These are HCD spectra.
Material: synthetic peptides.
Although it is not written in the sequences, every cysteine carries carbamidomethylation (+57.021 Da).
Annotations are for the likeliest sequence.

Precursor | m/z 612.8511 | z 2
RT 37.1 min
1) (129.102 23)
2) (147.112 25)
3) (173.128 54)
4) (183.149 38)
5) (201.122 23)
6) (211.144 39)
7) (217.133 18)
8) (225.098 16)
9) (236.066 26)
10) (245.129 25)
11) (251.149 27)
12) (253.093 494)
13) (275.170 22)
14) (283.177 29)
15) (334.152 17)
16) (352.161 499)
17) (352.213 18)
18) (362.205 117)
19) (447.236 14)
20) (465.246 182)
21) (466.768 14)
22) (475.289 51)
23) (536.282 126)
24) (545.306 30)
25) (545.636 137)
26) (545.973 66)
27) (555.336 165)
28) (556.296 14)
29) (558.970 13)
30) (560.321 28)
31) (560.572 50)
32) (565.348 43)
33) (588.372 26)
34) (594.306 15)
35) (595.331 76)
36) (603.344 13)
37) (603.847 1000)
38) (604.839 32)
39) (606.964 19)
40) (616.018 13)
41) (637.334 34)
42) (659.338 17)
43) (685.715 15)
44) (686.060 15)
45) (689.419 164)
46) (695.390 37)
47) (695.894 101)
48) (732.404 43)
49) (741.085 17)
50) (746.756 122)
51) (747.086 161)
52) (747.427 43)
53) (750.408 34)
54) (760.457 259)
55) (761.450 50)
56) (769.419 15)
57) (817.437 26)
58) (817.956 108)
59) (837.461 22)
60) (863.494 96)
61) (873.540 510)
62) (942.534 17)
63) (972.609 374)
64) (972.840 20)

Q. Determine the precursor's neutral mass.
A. Evaluating 2 × (m/z − 1.00728) gives 1223.688 Da.

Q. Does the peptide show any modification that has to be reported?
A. No.

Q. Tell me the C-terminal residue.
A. K, lysine.

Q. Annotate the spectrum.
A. 603.85 = p-H2O^2, 873.54 = y8, 352.16 = b3, 253.09 = b2, 972.61 = y9, 760.46 = y7, 465.25 = b4, 555.34 = y10^2, 689.42 = y6, 536.28 = b5, 362.21 = y3, 863.49 = b8, 173.13 = internal LS-CO, 475.29 = y4, 732.40 = b7-H2O, 637.33 = b6, 750.41 = b7, 588.37 = y5, 147.11 = y1, 201.12 = internal LS, 129.10 = y1-H2O, 275.17 = y2, 334.15 = b3-H2O, 225.10 = a2, 466.77 = b9-H2O^2, 447.24 = b4-H2O

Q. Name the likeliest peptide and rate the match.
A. DHVLATILSQK (0.99)

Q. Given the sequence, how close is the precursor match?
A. +0.2 ppm, based on a calculated m/z of 612.8510.

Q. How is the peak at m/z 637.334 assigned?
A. The peak at m/z 637.334 is the ion b6, which here means the first 6 residues (DHVLAT), charge 1+.

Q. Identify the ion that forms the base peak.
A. m/z 603.847 is assigned as p-H2O^2, that is, the whole peptide after loss of water.